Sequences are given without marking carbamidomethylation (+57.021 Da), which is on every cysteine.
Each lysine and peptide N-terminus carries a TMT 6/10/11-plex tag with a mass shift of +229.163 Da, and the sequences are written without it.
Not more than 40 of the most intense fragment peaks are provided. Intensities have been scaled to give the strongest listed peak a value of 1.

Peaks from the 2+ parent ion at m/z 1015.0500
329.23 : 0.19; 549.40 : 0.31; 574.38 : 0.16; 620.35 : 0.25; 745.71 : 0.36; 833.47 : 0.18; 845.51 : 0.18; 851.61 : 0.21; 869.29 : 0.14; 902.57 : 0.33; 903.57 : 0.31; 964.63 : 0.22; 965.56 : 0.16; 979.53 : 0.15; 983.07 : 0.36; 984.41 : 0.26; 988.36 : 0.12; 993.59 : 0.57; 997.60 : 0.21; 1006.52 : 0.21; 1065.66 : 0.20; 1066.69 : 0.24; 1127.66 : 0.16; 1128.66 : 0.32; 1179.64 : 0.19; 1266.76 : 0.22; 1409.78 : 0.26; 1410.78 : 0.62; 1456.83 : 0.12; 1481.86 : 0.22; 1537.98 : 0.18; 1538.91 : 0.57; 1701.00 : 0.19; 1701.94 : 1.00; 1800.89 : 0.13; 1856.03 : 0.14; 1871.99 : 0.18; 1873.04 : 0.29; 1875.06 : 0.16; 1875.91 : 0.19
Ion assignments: b14-H2O = 1538.91 | y9 = 902.57 | b3 = 549.40 | y14 = 1409.78 | b4 = 620.35 | b8 = 964.63 | b7 = 851.61 | y10 = 1065.66 | b1 = 329.23 | y17 = 1701.00 | b7-H2O = 833.47 | y16 = 1537.98 | y8 = 845.51 | b9 = 1127.66 | y5 = 574.38 | b8 isotope = 965.56
Top candidate: VYGAGSSLYGGTITINAR
Reliability: near certain
Chemical formula: C87[13C]4H146N23[15N]O28; Calculated monoisotopic mass: 2028.0843 Da; Matched intensity: 36%; Precursor neutral mass: 2028.085 Da; Order taken from the database: G5-S7, G11-I13, T14-R18

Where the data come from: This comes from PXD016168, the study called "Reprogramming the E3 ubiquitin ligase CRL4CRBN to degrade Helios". The sample originates from Homo sapiens. Recorded for this sample: run type: fraction series; strain: Jurkat; material: cells; health: T-cell acute lymphoblastic leukemia cell line; time: 4 hours; tmt channels: vehicle (DMSO) x3, ALV1 1 µM, ALV2 1 µM; fraction: 15. Digest: trypsin. Which instrument and fragmentation? Orbitrap Fusion Lumos and CID. The fragment scans are low resolution (about ±0.5 m/z).